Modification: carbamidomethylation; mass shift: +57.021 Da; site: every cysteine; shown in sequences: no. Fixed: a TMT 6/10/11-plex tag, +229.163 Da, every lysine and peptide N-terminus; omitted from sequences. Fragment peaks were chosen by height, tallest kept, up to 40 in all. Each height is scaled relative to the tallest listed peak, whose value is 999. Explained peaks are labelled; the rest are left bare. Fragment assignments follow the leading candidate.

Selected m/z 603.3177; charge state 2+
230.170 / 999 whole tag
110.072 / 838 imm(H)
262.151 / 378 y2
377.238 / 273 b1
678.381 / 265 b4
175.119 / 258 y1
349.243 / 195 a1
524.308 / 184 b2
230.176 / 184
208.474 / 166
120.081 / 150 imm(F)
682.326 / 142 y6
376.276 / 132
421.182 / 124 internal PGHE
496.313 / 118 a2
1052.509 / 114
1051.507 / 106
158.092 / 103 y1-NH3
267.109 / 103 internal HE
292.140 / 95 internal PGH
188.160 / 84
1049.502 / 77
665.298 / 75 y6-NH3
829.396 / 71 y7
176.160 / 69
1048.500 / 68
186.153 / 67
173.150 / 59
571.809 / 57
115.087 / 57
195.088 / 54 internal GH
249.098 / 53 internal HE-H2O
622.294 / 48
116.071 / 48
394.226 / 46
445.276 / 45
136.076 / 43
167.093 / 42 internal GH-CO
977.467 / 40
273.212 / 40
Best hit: FFPGHESR - almost certain, 99%
PTMs: only the fixed ones | Precursor mass error: +1.4 ppm | Share of listed intensity explained: 74% | Bond coverage: 5 of 7 | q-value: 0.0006 | Source protein: U3 small nucleolar RNA-associated protein 4 homolog (UTP4, Q969X6) | Organism: Homo sapiens | Measured neutral mass: 1204.621 Da | Order taken from the database: P3-G4, H5-E6

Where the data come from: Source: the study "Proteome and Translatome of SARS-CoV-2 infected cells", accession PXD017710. Organism(s): Homo sapiens. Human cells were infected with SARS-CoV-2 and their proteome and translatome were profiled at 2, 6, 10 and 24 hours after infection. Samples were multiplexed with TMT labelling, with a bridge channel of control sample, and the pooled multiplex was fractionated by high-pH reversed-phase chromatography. Sample conditions: run type: fraction series; material: cells; fraction: 7. Proteolytic enzyme: trypsin. Tandem mass spectra were obtained on Q Exactive HF by means of HCD fragmentation.